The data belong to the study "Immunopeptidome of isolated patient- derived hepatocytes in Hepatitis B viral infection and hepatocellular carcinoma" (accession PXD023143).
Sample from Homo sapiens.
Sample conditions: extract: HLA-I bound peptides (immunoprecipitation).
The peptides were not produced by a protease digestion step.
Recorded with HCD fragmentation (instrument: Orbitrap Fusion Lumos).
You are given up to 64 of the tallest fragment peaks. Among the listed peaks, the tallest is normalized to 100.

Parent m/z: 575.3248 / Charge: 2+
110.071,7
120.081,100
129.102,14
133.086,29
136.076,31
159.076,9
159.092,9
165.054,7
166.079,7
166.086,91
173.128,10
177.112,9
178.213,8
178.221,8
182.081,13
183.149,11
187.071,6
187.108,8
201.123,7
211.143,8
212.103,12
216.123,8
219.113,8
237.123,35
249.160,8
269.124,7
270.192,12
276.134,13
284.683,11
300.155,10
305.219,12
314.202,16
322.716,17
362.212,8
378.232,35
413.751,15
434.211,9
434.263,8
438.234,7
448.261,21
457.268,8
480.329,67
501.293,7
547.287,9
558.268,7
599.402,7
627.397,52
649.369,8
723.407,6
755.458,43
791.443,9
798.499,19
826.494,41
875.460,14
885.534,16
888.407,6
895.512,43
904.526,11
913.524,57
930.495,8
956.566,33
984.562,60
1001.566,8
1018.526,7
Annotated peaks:
166.086: y1 +F
237.123: y2 +A
270.192: b2 +RL
480.329: b4 +PL
627.397: b5 +F
314.202: b5^2
755.458: b6 +Q
378.232: b6^2
826.494: b7 +A
413.751: b7^2
913.524: b8 +S
457.268: b8^2
984.562: b9 +A
219.113: y2-18
895.512: b8-18
448.261: b8-18^2
599.402: a5
798.499: a7
885.534: a8
956.566: a9
159.076: internal-AS
183.149: internal-LP-28
211.143: internal-LP
276.134: internal-FQ
120.081: imm(F)
Best candidate: RLPLFQASAF (prob. 99%)
PTMs: none; Elemental formula: C55H84N14O13; Theoretical neutral mass: 1148.6342 Da; Intensity explained: 68%; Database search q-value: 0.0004; Observed mass: 1148.635 Da